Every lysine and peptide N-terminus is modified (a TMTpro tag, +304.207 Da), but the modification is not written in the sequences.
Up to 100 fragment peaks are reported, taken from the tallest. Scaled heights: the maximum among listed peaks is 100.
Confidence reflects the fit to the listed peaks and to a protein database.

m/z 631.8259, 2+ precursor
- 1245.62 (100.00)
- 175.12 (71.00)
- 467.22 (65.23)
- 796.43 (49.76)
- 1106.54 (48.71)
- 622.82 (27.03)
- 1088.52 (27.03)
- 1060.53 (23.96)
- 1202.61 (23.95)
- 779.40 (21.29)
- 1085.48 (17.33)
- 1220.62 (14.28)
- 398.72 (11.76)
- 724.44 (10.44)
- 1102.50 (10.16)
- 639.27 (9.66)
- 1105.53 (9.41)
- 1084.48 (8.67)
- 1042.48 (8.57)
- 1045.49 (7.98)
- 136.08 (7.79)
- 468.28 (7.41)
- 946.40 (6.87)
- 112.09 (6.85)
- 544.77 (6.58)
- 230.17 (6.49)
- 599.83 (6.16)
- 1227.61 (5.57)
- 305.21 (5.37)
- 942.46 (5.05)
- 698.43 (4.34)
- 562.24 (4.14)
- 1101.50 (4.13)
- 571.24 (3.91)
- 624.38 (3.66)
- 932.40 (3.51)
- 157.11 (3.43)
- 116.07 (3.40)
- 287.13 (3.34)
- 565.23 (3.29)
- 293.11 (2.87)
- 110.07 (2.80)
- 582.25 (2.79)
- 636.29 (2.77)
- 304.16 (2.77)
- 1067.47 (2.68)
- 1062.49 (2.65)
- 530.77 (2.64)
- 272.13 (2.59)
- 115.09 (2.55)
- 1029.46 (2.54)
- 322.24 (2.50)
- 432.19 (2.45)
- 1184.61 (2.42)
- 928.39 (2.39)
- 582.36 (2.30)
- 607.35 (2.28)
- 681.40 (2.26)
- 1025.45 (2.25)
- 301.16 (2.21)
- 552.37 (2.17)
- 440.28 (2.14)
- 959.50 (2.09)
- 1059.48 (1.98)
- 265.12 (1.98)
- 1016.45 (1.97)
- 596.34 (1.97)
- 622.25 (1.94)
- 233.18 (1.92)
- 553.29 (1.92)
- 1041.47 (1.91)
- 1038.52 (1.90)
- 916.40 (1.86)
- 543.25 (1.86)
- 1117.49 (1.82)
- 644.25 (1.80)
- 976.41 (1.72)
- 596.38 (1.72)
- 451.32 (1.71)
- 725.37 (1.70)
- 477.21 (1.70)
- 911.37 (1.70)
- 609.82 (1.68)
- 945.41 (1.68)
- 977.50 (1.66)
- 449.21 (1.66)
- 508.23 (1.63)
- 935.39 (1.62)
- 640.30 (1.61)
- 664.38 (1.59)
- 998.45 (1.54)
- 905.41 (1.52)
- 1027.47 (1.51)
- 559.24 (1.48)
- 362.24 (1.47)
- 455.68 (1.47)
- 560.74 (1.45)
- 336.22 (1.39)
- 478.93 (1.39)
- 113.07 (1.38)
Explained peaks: y1 +R = 175.12; y2 +E = 304.16; y3 +Y = 467.22; y4 +D = 582.25; y5 +G = 639.27; b1 +Y = 468.28; b2 +R = 624.38; b3 +G = 681.40; b4 +D = 796.43; b4^2+ = 398.72; b5 +Y = 959.50; b6^2+ +E = 544.77; y1-18 = 157.11; y2-17 = 287.13; y3-18 = 449.21; y4-17 = 565.23; y5-17 = 622.25; b2-17 = 607.35; b3-17 = 664.38; b4-17 = 779.40; b5-17 = 942.46; a1 = 440.28; a2 = 596.38; p-18^2+ = 622.82; internal-YE-28 = 265.12; internal-YE = 293.11; imm(R-17) = 112.09; imm(Y) = 136.08; whole tag = 305.21
Suggested sequence: YRGDYER
Confidence: 0.99
Lower-ranked matches: none
Mods: only the fixed ones
Formula: C49[13C]7H84N14[15N]2O17
Precursor mass error: -0.3 ppm
Matched intensity: 42%
Bond coverage: 6 of 6
Residues the ladder does not order: none

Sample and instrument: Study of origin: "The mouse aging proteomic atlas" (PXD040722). The sample was sourced from Mus musculus. Conditions of this sample: strain: C57BL/6J; genotype: wild type; mixed in run: ages 6, 15, 24 and 30 months. The proteins underwent trypsin digestion. For these measurements the instrument was Orbitrap Fusion Lumos.